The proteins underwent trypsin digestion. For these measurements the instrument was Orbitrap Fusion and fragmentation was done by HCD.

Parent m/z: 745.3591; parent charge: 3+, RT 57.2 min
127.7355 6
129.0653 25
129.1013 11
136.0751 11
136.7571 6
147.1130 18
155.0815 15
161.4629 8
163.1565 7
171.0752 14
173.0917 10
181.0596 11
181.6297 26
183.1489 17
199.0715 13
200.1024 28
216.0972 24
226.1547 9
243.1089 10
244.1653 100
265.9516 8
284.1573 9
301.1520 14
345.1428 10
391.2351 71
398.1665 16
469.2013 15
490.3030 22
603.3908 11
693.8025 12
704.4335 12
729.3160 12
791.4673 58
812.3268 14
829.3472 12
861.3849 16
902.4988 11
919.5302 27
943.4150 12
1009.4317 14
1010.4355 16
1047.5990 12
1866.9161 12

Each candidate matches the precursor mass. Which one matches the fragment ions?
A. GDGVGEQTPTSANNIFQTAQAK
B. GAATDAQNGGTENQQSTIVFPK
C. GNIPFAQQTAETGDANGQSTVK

B - GAATDAQNGGTENQQSTIVFPK. Matching the b and y ions to the spectrum gives 1 for A, 13 for B and 1 for C.

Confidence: almost certain, 99%
Fragment ions:
129.0653 b2
129.1013 y1-H2O
147.1130 y1
155.0815 AT-H2O internal
173.0917 AT internal
200.1024 b3
216.0972 QS internal
226.1547 y2-H2O
243.1089 QN internal
244.1653 y2
301.1520 b4
345.1428 TEN internal
391.2351 y3
398.1665 b5-H2O
469.2013 b6-H2O
490.3030 y4
603.3908 y5
704.4335 y6
729.3160 b8
791.4673 y7
902.4988 y8-NH3
919.5302 y8
1047.5990 y9